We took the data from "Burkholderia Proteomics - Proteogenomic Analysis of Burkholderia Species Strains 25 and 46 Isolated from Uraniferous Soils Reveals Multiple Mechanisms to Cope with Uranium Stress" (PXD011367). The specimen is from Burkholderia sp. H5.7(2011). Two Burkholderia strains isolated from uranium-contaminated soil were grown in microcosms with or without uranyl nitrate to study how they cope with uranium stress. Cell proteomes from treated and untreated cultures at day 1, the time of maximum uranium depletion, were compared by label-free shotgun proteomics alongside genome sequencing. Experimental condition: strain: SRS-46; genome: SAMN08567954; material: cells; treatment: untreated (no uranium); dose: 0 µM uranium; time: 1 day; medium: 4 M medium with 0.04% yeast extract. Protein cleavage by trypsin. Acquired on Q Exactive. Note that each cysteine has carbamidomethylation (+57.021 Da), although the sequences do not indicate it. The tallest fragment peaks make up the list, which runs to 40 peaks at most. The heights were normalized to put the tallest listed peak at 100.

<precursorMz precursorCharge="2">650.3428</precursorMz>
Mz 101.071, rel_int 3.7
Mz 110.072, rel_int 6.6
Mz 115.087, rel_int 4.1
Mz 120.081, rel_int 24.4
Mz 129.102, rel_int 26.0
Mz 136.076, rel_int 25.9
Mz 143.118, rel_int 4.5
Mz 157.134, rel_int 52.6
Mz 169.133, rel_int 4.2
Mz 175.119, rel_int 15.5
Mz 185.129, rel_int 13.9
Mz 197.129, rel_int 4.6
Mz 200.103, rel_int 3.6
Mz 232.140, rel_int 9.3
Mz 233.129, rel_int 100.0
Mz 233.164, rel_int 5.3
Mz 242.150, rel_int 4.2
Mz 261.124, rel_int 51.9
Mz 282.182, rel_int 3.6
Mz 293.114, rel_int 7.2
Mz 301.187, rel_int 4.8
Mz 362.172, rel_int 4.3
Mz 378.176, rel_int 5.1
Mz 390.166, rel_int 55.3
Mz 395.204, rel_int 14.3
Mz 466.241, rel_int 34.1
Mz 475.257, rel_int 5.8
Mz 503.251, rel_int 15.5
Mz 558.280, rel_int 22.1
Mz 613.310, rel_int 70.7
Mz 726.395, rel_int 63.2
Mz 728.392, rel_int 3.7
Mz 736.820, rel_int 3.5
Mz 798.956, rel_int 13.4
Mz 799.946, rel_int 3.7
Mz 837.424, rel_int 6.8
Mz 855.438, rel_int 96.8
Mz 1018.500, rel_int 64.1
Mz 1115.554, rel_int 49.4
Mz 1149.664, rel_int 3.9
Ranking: {"ALPYELFAYGR": "confident"}
Elemental formula: C63H90N14O16
Backbone bonds with an ion: 9 of 10
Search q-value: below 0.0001
Residues the ladder does not order: A1-L2
Peak identities:
Mz 101.071, rel_int 3.7, label unknown
Mz 110.072, rel_int 6.6, label unknown
Mz 115.087, rel_int 4.1, label unknown
Mz 120.081, rel_int 24.4, label F immonium
Mz 129.102, rel_int 26.0, label unknown
Mz 136.076, rel_int 25.9, label Y immonium
Mz 143.118, rel_int 4.5, label unknown
Mz 157.134, rel_int 52.6, label a2+
Mz 169.133, rel_int 4.2, label unknown
Mz 175.119, rel_int 15.5, label y1+
Mz 185.129, rel_int 13.9, label b2+
Mz 197.129, rel_int 4.6, label unknown
Mz 200.103, rel_int 3.6, label unknown
Mz 232.140, rel_int 9.3, label y2+
Mz 233.129, rel_int 100.0, label int PY-CO
Mz 233.164, rel_int 5.3, label unknown
Mz 242.150, rel_int 4.2, label unknown
Mz 261.124, rel_int 51.9, label int PY
Mz 282.182, rel_int 3.6, label b3+
Mz 293.114, rel_int 7.2, label int YE
Mz 301.187, rel_int 4.8, label unknown
Mz 362.172, rel_int 4.3, label unknown
Mz 378.176, rel_int 5.1, label y3-NH3+
Mz 390.166, rel_int 55.3, label int PYE
Mz 395.204, rel_int 14.3, label y3+
Mz 466.241, rel_int 34.1, label y4+
Mz 475.257, rel_int 5.8, label unknown
Mz 503.251, rel_int 15.5, label int LPYE
Mz 558.280, rel_int 22.1, label y9++
Mz 613.310, rel_int 70.7, label y5+
Mz 726.395, rel_int 63.2, label y6+
Mz 728.392, rel_int 3.7, label unknown
Mz 736.820, rel_int 3.5, label unknown
Mz 798.956, rel_int 13.4, label unknown
Mz 799.946, rel_int 3.7, label unknown
Mz 837.424, rel_int 6.8, label y7-H2O+
Mz 855.438, rel_int 96.8, label y7+
Mz 1018.500, rel_int 64.1, label y8+
Mz 1115.554, rel_int 49.4, label y9+
Mz 1149.664, rel_int 3.9, label unknown